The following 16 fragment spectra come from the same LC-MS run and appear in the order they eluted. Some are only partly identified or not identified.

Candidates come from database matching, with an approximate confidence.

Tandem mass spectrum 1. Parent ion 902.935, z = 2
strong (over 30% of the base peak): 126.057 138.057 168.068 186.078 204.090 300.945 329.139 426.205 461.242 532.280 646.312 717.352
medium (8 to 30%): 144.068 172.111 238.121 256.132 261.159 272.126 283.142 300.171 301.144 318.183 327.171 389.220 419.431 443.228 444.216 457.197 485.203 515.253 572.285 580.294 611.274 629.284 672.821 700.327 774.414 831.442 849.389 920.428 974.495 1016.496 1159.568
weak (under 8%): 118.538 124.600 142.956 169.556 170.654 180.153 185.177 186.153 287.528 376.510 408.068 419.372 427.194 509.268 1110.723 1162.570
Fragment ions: no assignments
Best candidate: no confident match
Measured neutral mass: 1803.855 Da

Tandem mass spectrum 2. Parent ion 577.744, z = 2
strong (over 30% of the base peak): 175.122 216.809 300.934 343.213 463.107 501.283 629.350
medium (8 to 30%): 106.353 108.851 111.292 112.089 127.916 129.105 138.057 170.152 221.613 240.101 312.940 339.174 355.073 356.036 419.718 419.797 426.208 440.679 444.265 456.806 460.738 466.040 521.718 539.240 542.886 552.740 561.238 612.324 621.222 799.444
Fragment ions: no assignments
Best candidate: not identified
Measured neutral mass: 1153.473 Da

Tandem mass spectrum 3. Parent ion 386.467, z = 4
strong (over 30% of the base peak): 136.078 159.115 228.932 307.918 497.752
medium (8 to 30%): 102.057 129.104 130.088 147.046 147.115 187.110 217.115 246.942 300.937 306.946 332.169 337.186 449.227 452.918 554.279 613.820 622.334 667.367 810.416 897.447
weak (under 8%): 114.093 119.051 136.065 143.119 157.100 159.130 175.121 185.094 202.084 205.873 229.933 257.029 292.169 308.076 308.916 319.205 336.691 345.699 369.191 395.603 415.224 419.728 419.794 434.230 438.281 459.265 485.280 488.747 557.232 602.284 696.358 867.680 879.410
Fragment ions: no assignments
Best candidate: no reliable match
Measured neutral mass: 1541.839 Da

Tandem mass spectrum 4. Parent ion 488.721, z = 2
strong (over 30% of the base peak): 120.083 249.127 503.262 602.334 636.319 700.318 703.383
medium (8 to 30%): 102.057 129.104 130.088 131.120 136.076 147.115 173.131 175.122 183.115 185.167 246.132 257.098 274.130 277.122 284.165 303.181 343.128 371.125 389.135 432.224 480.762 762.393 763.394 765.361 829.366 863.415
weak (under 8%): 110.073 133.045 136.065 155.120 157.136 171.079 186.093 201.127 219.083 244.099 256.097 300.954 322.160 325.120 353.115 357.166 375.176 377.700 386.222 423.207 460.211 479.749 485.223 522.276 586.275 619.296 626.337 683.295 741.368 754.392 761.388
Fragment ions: 175.122 y1 | 322.160 y2 | 485.223 y3 | 586.275 y4 | 700.318 y5 | 829.366 y6 | 277.122 b2 | 522.276 y4-CH4SO | 636.319 y5-CH4SO | 683.295 y5-NH3 | 765.361 y6-CH4SO | 249.127 a2 | 102.057 immonium E | 120.083 immonium F | 136.076 immonium Y
Best candidate: FENTYM(ox)R, highly likely, 90%
Calculated mass: 975.4120 Da | Cleavages seen: 6 of 6 | Measured neutral mass: 975.427 Da

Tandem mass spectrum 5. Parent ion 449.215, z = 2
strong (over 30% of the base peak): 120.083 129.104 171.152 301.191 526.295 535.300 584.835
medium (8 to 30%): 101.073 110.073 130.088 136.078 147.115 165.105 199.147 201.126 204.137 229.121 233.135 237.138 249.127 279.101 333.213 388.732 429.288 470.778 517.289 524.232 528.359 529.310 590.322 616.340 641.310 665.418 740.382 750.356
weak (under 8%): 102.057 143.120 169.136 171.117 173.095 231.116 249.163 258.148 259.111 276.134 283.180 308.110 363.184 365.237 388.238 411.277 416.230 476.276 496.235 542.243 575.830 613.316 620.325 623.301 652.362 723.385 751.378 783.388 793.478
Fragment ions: 147.115 y1 | 476.276 y4 | 590.322 y5 | 750.356 y6 | 308.110 b2 | 129.104 y1-H2O | 130.088 y1-NH3 | 258.148 y2-H2O | 102.057 immonium E | 120.083 immonium F
Best candidate: FC(cam)NISEK, highly likely, 90%
Calculated mass: 896.4062 Da | Cleavages seen: 4 of 6 | Measured neutral mass: 896.415 Da

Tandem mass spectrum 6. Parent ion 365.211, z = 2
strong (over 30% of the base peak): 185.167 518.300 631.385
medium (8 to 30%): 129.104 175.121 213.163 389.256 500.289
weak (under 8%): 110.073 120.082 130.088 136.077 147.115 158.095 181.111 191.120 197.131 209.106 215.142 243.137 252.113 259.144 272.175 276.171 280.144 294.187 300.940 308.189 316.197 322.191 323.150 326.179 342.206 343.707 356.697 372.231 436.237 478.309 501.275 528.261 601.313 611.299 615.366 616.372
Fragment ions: no assignments
Best candidate: no peptide assigned
Measured neutral mass: 728.407 Da

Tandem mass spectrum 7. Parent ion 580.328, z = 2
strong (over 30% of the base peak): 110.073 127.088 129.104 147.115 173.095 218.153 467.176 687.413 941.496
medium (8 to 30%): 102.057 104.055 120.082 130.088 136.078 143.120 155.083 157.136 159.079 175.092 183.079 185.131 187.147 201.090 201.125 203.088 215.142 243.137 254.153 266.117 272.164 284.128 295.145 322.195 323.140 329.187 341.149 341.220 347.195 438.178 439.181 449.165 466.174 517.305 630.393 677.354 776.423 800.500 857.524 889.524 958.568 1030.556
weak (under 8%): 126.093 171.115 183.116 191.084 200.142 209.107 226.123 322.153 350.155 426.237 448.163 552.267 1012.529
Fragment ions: no assignments
Best candidate: no reliable match
Measured neutral mass: 1158.641 Da

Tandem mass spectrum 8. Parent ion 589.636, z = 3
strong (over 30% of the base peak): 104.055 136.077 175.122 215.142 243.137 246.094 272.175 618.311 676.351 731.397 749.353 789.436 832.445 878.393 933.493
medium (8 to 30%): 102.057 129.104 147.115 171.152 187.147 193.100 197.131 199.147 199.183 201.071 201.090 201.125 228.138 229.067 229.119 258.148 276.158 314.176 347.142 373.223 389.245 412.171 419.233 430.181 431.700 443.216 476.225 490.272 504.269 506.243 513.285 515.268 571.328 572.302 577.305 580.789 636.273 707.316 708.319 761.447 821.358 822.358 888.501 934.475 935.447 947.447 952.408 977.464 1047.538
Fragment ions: no assignments
Best candidate: unknown
Measured neutral mass: 1765.886 Da

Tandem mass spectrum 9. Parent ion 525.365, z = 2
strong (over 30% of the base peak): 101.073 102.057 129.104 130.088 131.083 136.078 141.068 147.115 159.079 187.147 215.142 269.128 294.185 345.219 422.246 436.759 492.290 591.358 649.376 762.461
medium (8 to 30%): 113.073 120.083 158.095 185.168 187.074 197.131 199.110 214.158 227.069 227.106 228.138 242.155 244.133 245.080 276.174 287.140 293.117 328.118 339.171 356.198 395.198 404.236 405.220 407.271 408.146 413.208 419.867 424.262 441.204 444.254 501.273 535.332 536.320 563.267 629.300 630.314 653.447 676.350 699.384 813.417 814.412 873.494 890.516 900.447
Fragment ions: no assignments
Best candidate: no confident match
Measured neutral mass: 1048.715 Da

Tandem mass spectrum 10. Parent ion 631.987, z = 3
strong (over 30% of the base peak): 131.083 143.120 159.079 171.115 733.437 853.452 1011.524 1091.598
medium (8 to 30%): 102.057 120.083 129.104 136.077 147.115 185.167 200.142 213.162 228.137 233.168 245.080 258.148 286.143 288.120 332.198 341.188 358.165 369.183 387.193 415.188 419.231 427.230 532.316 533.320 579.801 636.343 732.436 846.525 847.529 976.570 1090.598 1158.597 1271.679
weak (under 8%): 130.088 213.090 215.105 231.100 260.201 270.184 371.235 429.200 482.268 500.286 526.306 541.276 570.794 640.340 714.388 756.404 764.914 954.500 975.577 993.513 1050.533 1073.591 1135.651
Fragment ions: no assignments
Best candidate: unassigned
Measured neutral mass: 1892.939 Da

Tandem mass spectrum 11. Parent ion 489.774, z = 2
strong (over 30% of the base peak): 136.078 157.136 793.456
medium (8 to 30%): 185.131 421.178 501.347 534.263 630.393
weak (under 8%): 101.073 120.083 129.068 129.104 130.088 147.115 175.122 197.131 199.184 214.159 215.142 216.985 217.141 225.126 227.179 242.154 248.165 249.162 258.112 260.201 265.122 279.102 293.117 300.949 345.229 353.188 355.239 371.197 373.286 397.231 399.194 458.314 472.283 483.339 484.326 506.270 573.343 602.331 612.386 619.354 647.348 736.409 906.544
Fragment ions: 175.122 y1 | 345.229 y3 | 458.314 y4 | 573.343 y5 | 736.409 y6 | 225.126 b2-H2O | 215.142 a2 | 136.078 immonium Y
Best candidate: EIYDLGIR, highly likely, 90%
Calculated mass: 977.5182 Da | Cleavages seen: 5 of 7 | Measured neutral mass: 977.533 Da

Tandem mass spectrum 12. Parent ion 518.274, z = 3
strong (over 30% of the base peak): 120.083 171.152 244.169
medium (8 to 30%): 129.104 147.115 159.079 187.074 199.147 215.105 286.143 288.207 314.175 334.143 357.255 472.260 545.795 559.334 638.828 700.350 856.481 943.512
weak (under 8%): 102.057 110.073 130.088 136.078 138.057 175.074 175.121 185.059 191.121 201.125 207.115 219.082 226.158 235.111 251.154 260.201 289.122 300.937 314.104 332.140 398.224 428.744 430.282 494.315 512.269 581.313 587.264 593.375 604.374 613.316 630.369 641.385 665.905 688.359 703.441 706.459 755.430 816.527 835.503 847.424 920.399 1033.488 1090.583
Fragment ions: no assignments
Best candidate: no confident match
Measured neutral mass: 1551.800 Da

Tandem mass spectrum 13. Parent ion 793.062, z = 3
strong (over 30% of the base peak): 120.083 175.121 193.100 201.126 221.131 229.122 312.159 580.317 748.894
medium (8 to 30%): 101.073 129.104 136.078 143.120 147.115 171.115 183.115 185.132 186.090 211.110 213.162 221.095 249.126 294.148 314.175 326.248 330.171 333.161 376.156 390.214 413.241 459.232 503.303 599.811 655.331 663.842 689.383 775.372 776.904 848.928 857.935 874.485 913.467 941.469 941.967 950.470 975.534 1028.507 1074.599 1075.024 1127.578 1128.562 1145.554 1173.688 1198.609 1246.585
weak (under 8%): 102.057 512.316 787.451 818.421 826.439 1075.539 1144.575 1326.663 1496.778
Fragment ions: no assignments
Best candidate: unidentified
Measured neutral mass: 2376.164 Da

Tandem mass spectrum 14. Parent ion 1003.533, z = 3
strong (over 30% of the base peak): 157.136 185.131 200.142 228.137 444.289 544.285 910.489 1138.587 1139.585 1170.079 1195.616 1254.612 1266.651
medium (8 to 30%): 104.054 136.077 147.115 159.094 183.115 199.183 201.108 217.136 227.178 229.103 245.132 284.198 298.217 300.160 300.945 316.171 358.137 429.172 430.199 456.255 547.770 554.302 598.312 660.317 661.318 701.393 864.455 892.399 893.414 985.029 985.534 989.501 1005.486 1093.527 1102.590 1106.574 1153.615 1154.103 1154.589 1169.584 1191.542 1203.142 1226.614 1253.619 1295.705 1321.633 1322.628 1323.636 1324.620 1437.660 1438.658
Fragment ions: 147.115 y1 | 444.289 y4 | 701.393 y7 | 864.455 y8 | 1195.616 y11 | 598.312 y11 2+ | 1266.651 y12 | 989.501 b9 | 1102.590 b10 | 136.077 immonium Y
Best candidate: AYIDQIDGLLLAGGQDVAPSFYGAEPSLK, highly likely, 90%
Calculated mass: 3007.5179 Da | Cleavages seen: 8 of 28 | Measured neutral mass: 3007.577 Da

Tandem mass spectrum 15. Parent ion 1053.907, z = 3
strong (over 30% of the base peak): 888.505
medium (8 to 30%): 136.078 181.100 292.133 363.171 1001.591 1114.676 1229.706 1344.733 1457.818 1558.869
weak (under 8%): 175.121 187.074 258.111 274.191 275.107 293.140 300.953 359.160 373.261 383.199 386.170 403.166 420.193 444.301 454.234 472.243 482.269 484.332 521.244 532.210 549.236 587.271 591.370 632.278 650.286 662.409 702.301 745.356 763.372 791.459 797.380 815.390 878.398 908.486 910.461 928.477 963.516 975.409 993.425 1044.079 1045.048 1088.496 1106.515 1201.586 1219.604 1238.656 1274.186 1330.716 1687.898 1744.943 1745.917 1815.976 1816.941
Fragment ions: 175.121 y1 | 484.332 y4 | 1044.079 y19 2+ | 1238.656 y23 2+ | 1274.186 y24 2+ | 1330.716 y25 2+ | 187.074 b2 | 383.199 b4-H2O | 482.269 b5-H2O | 908.486 b10-H2O
Best candidate: EGLTVIAGNAFPDTHEEIQAALDLGIPVIR, about even, 60%
Measured neutral mass: 3158.699 Da
Looks chimeric with: YQAGETLDDLLPEAFAVVR, 2+, precursor 1054.06. Ions: 274.191 y2 | 292.133 b2 | 363.171 b3 | 373.261 y3 | 420.193 b4 | 444.301 y4 | 549.236 b5 | 591.370 y5 | 650.286 b6 | 662.409 y6 | 763.372 b7 | 878.398 b8 | 888.505 y8 | 993.425 b9 | 1001.591 y9 | 1106.515 b10 | 1114.676 y10 | 1219.604 b11 | 1229.706 y11 | 1344.733 y12 | 1457.818 y13 | 1558.869 y14 | 1744.943 y16 | 1815.976 y17

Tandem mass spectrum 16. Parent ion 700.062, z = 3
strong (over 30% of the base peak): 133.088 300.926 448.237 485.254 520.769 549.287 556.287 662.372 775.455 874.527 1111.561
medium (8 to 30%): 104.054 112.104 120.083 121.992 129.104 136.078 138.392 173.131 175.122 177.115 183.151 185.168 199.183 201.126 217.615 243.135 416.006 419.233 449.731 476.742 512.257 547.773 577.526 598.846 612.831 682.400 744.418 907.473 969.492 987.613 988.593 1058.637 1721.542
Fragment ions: 175.122 y1 | 448.237 y3 | 549.287 y4 | 662.372 y5 | 775.455 y6 | 874.527 y7 | 987.613 y8 | 1058.637 y9 | 449.731 b9 2+ | 969.492 b10 | 485.254 b10 2+ | 520.769 b11 2+ | 1111.561 b12 | 556.287 b12 2+ | 612.831 b13 2+ | 476.742 b10-NH3 2+ | 512.257 b11-NH3 2+ | 547.773 b12-NH3 2+ | 104.054 immonium M
Best candidate: GGAPLKENMAAALVLLTSWR, almost certain, 99%
Calculated mass: 2097.1405 Da | Cleavages seen: 10 of 19 | Measured neutral mass: 2097.164 Da

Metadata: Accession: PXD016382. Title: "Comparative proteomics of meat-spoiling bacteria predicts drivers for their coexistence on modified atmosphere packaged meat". Recorded for this sample: material: bacterial cells; medium: meat simulation medium; time: exponential growth phase. The digesting enzyme was trypsin. Spectra from Q Exactive HF-X, fragmentation method HCD.